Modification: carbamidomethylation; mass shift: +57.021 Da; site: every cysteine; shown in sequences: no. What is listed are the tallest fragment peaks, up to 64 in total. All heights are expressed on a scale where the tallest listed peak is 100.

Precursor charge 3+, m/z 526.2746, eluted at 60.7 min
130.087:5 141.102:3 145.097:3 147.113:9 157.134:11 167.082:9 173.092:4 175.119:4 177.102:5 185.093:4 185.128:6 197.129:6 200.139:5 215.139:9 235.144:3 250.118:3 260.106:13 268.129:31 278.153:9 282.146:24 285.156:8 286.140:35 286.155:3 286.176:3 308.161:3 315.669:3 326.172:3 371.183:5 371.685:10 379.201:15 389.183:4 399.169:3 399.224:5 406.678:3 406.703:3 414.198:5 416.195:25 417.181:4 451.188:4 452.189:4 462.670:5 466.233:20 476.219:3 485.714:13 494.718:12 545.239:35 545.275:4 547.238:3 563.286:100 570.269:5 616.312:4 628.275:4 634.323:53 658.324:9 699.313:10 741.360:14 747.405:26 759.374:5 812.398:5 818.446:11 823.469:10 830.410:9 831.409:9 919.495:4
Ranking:
* RIEISCALATEASR	high, 90%
Modifications: only the fixed ones | Chemical formula: C64H113N21O23S | Matched intensity: 47% | Bond coverage: 6 of 13 | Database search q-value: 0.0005 | From protein: Pleckstrin homology domain-containing family A member 6 (Plekha6, Q7TQG1) | Residues: 1116-1129 | Protein's organism: Mus musculus | Neutral mass: 1575.802 Da
Interpreted peaks:
130.087 5 unassigned
141.102 3 unassigned
145.097 3 internal AT-CO
147.113 9 unassigned
157.134 11 internal AL-CO
167.082 9 unassigned
173.092 4 internal AT
175.119 4 y1
177.102 5 unassigned
185.093 4 unassigned
185.128 6 internal AL
197.129 6 unassigned
200.139 5 unassigned
215.139 9 unassigned
235.144 3 unassigned
250.118 3 unassigned
260.106 13 unassigned
268.129 31 unassigned
278.153 9 unassigned
282.146 24 y5++
285.156 8 unassigned
286.140 35 unassigned
286.155 3 unassigned
286.176 3 internal LAT
308.161 3 unassigned
315.669 3 unassigned
326.172 3 unassigned
371.183 5 b6-H2O++
371.685 10 b6-NH3++
379.201 15 unassigned
389.183 4 unassigned
399.169 3 unassigned
399.224 5 unassigned
406.678 3 unassigned
406.703 3 b7-H2O++
414.198 5 unassigned
416.195 25 unassigned
417.181 4 unassigned
451.188 4 unassigned
452.189 4 unassigned
462.670 5 unassigned
466.233 20 unassigned
476.219 3 unassigned
485.714 13 unassigned
494.718 12 unassigned
545.239 35 unassigned
545.275 4 y5-H2O
547.238 3 unassigned
563.286 100 y5
570.269 5 unassigned
616.312 4 y6-H2O
628.275 4 unassigned
634.323 53 y6
658.324 9 b12++
699.313 10 unassigned
741.360 14 b6-H2O
747.405 26 y7
759.374 5 b6
812.398 5 b7-H2O
818.446 11 y8
823.469 10 unassigned
830.410 9 b7
831.409 9 b7 13C
919.495 4 unassigned

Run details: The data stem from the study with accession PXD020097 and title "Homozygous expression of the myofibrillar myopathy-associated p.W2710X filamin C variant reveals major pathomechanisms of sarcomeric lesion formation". Sample: Mus musculus. The study examines homozygous knock-in mice carrying the myofibrillar myopathy-associated filamin C p.W2711X truncation to uncover mechanisms of sarcomeric lesion formation. Type I and type II fibers were laser-microdissected from soleus muscle of homozygous and wild-type mice and compared by label-free spectral-counting proteomics. Sample details: material: soleus muscle fiber sarcoplasm, laser-microdissected; extract: tryptic digest. The enzyme used for digestion was trypsin. MS used: Q Exactive.